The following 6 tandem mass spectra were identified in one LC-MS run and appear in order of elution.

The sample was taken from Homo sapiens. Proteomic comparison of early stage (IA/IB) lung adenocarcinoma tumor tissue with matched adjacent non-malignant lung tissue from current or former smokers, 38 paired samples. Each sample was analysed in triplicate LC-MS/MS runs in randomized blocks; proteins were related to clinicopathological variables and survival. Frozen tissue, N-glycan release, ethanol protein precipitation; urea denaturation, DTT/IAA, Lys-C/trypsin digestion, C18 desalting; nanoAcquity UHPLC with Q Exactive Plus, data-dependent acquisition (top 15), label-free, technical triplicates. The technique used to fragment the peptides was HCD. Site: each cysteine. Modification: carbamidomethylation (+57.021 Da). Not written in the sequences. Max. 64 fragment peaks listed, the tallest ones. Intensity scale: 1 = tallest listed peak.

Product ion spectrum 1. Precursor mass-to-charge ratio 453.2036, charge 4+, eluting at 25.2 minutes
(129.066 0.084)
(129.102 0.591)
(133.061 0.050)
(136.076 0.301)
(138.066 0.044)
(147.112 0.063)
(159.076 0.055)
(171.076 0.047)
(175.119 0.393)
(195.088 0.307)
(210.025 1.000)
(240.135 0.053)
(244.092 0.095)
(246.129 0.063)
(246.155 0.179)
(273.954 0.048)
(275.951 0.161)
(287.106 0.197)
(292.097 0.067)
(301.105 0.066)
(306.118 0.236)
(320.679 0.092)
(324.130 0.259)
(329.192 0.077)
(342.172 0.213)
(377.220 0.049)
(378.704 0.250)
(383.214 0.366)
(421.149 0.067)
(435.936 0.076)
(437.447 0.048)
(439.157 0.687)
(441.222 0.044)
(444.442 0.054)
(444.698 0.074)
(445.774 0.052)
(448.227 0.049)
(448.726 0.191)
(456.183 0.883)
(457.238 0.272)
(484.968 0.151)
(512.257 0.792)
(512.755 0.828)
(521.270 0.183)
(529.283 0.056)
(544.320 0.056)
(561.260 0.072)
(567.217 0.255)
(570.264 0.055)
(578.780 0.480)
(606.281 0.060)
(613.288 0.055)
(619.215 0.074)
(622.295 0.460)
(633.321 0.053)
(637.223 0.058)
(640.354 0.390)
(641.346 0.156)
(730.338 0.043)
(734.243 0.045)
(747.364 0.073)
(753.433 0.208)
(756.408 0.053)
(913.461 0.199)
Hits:
1. HGEDQSDQCLKEHAR - 0.99
Modifications: only the fixed ones
Explained intensity: 56%
Order taken from the database: H1-G2
Peak assignments: 512.755 = y8-NH3++; 512.257 = y4; 439.157 = b4; 578.780 = y9++; 622.295 = y10++; 175.119 = y1; 640.354 = y5; 383.214 = y3; 195.088 = b2; 457.238 = y7++; 324.130 = b3; 567.217 = b5; 306.118 = b3-H2O; 753.433 = y6; 913.461 = y7; 448.726 = y7-NH3++; 521.270 = y8++; 246.155 = y2; 244.092 = int(DQ); 320.679 = y5++; 421.149 = b4-H2O; 637.223 = b6-NH3; 613.288 = y10-H2O++; 570.264 = y9-NH3++; 377.220 = y6++; 448.227 = y7-H2O++

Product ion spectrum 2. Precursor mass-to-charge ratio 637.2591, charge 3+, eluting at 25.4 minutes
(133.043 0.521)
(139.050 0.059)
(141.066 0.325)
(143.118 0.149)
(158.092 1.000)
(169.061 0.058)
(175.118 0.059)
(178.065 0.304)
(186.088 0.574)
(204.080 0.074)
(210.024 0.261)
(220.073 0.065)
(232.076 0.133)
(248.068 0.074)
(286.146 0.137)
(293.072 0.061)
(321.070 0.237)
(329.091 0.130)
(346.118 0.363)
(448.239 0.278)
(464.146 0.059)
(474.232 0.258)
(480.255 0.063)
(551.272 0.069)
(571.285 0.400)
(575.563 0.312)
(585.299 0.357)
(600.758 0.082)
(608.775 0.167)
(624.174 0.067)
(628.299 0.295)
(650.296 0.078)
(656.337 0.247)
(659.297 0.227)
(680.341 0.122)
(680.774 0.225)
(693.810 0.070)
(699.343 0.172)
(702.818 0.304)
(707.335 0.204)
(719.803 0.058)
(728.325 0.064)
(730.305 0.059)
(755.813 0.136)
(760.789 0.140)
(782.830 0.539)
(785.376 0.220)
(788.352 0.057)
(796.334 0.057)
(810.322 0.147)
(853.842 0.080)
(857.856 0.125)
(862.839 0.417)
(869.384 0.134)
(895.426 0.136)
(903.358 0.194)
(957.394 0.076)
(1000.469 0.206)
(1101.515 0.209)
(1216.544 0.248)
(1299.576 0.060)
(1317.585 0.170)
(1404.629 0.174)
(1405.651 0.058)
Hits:
1. NACCSTN[+0.9840]TSQEAHKDVS - 0.99
Modifications: deamidation on N7
Explained intensity: 64%
Order taken from the database: N1-A2, S9-Q10, K14-S17
Peak assignments: 158.092 = a2; 186.088 = b2; 782.830 = y14++; 133.043 = imm. C(cam); 862.839 = y15++; 346.118 = b3; 585.299 = y5; 575.563 = y15+++; 702.818 = y13++; 448.239 = y4; 1216.544 = y11; 656.337 = y6; 321.070 = int(CC); 659.297 = y12++; 785.376 = y7; 1101.515 = y10; 1000.469 = y9; 1404.629 = y13; 1317.585 = y12; 608.775 = y11++; 895.426 = y8-H2O; 232.076 = int(AC); 329.091 = b3-NH3; 853.842 = y15-H2O++; 650.296 = y12-H2O++; 204.080 = int(AC-CO); 248.068 = int(CS); 693.810 = y13-H2O++; 220.073 = int(CS-CO); 480.255 = int(HKDV); 293.072 = int(CC-CO); 1299.576 = y12-H2O; 464.146 = int(CSTN[+0.9840]); 169.061 = b2-NH3

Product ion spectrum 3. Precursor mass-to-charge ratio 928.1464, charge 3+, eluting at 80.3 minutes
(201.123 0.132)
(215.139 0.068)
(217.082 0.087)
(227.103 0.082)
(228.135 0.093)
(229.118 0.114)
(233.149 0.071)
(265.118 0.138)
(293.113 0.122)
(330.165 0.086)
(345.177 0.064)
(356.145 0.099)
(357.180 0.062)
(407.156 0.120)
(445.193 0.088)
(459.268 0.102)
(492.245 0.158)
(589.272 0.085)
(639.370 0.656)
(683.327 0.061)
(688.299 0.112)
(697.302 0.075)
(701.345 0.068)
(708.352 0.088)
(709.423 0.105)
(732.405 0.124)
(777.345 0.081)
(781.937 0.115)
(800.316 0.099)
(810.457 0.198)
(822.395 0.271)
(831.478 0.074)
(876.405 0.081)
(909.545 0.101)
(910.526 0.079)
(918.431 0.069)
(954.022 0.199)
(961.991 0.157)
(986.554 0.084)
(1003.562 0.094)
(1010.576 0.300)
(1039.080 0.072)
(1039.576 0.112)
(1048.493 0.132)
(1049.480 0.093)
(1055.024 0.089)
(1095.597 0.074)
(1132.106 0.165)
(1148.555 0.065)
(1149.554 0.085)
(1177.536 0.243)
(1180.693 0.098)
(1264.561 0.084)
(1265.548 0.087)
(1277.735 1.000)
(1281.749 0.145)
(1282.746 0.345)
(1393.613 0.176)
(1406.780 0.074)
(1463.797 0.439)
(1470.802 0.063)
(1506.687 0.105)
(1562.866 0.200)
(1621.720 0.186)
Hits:
1. YEGGIGEAVSSAVVGEPGITVTHLAVNR - 0.99
Modifications: none
Explained intensity: 56%
Order taken from the database: Y1-E2, G6-E7, S10-A12, G18-I19, T20-V21, T22-L24, A25-R28
Peak assignments: 1277.735 = y12; 639.370 = y12++; 1463.797 = y14; 1010.576 = y9; 1562.866 = y15; 954.022 = y19++; 810.457 = y7; 1132.106 = y23++; 265.118 = a2; 201.123 = int(TV); 732.405 = y14++; 293.113 = b2; 407.156 = b4; 781.937 = y15++; 688.299 = b7-H2O; 1039.576 = y21++ iso1; 459.268 = y4; 1180.693 = y11; 1003.562 = y20++; 228.135 = int(GGI); 227.103 = int(EP); 777.345 = b8; 876.405 = b9; 1406.780 = y13; 831.478 = y16++; 1039.080 = y21++; 215.139 = int(IT); 345.177 = int(AVSS); 357.180 = int(EGGI)

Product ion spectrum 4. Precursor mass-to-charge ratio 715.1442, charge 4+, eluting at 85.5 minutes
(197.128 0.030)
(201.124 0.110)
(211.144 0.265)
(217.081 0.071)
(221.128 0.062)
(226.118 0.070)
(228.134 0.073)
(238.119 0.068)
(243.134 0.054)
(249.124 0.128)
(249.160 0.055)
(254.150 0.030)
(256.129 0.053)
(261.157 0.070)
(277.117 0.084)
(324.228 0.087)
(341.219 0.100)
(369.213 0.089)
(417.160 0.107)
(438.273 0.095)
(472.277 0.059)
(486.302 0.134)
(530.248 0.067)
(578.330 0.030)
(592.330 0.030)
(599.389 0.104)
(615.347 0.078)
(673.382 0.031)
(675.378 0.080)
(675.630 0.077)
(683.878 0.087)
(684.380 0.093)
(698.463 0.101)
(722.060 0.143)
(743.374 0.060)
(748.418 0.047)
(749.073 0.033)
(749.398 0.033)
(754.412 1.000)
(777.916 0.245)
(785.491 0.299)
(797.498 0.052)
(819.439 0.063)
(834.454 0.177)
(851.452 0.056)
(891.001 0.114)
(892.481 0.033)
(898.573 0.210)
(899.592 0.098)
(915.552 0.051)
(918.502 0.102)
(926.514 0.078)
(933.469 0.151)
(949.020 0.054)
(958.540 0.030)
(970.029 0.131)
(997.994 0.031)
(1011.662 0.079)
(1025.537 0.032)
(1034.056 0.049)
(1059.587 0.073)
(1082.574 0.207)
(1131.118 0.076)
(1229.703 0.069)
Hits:
1. GTPIINPPQSAILGMHGIFDRPVAIGGK as its M+1 isotope - 0.90
Modifications: none
Explained intensity: 60%
Order taken from the database: G1-P3, I5-N6, G17-I18, F19-D20, R21-I25, G26-K28
Peak assignments: 754.412 = y22+++; 211.144 = int(PI); 777.916 = y15++; 1082.574 = y21++; 834.454 = y16++; 722.060 = y21+++; 970.029 = y19++; 891.001 = y17++; 918.502 = b9; 341.219 = a4; 438.273 = int(PIIN); 684.380 = y13++ iso1; 369.213 = b4; 683.878 = y13++; 324.228 = int(PII); 675.378 = b7-H2O; 926.514 = y18++; 615.347 = y12++; 1131.118 = y22++; 1059.587 = y10; 228.134 = a3; 226.118 = int(PQ); 261.157 = y3; 1229.703 = y12; 238.119 = b3-H2O; 256.129 = b3; 797.498 = y8; 1034.056 = y20++; 749.398 = y14++; 1025.537 = y20-NH3++; 197.128 = int(PV); 578.330 = b6-H2O

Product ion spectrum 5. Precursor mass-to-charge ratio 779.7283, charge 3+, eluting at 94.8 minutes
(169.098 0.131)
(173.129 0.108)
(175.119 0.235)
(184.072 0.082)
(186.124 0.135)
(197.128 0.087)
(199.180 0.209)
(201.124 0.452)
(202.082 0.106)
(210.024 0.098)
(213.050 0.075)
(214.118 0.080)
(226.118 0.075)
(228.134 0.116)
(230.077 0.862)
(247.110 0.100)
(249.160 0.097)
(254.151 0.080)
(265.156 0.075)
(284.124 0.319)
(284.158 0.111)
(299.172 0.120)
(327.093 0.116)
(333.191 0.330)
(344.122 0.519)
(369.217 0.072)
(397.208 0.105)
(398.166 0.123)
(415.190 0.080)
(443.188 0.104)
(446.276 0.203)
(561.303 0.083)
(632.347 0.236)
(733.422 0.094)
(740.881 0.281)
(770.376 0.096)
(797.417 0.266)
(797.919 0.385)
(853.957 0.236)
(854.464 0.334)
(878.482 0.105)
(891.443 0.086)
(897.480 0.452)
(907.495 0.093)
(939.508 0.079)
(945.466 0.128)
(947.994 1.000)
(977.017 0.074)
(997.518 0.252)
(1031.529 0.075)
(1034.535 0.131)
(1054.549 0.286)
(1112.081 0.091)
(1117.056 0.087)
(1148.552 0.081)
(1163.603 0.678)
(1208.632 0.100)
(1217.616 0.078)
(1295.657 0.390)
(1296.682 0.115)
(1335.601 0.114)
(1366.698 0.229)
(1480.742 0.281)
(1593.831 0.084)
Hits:
1. NDNVTSLLNASSDKFVADLWK - 0.99
Modifications: none
Explained intensity: 67%
Order taken from the database: S12-K14, F15-V16, W20-K21
Peak assignments: 947.994 = y17++; 230.077 = b2; 344.122 = b3; 897.480 = y16++; 201.124 = int(VT); 1295.657 = y11; 797.919 = y14++ iso1; 854.464 = y15++ iso1; 333.191 = y2; 1054.549 = y19++; 740.881 = y13++; 1480.742 = y13; 797.417 = y14++; 997.518 = y18++; 632.347 = y5; 853.957 = y15++; 1366.698 = y12; 446.276 = y3; 186.124 = int(NV-CO); 299.172 = int(LNA); 327.093 = b3-NH3; 228.134 = int(LN); 173.129 = int(VT-CO); 202.082 = a2; 878.482 = y7; 443.188 = b4; 1208.632 = y10; 1112.081 = y20++; 1593.831 = y14; 561.303 = y4; 214.118 = int(NV); 213.050 = b2-NH3

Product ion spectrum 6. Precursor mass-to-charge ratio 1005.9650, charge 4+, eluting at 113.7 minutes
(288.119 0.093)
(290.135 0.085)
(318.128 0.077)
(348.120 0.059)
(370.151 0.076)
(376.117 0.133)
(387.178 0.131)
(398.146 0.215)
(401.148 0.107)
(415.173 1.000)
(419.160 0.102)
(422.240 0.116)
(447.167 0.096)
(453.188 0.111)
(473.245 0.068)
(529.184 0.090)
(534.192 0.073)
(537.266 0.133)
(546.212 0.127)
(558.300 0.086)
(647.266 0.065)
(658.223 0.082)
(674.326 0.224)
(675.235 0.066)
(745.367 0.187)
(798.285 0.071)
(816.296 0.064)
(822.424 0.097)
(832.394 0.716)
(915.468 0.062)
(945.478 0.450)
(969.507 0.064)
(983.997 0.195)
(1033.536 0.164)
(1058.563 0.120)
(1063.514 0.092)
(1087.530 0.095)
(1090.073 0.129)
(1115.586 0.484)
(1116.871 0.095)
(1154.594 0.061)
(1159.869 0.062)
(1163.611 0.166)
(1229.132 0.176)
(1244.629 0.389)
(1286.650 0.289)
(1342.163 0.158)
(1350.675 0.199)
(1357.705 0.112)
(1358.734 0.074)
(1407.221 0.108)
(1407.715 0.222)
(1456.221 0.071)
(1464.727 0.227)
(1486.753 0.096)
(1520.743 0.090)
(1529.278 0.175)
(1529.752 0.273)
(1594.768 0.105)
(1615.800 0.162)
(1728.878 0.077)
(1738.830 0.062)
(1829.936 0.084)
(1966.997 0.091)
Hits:
1. NNWMESAMEDLQDMFIVHTIEEIEGLISAHDQFK - 0.99
Modifications: none
Explained intensity: 84%
Order taken from the database: N1-W3, E5-A7, M8-E9, Q32-K34
Peak assignments: 415.173 = b3; 832.394 = y7; 1115.586 = y10; 945.478 = y8; 1244.629 = y11; 1286.650 = y22++; 1464.727 = y25++; 674.326 = y5; 1407.715 = y24++ iso1; 398.146 = b3-NH3; 1350.675 = y23++; 983.997 = y17++; 745.367 = y6; 1229.132 = y21++; 1163.611 = y20++; 1033.536 = y18++; 1615.800 = y14; 1342.163 = y23-NH3++; 537.266 = y4; 376.117 = int(MED); 387.178 = a3; 1090.073 = y19++; 546.212 = b4; 1058.563 = y9; 422.240 = y3; 1357.705 = y12; 1407.221 = y24++; 1594.768 = y27++; 419.160 = int(MESA); 447.167 = int(WME); 1486.753 = y13; 288.119 = int(ESA); 1063.514 = y27+++; 1966.997 = y17; 529.184 = b4-NH3; 1520.743 = y26-NH3++; 558.300 = y10++; 290.135 = int(WM-CO); 1829.936 = y16; 658.223 = b5-NH3; 1728.878 = y15; 318.128 = int(WM); 1456.221 = y25-NH3++; 473.245 = y8++; 816.296 = b7-NH3; 915.468 = y16++; 1154.594 = y20-H2O++; 348.120 = int(MES)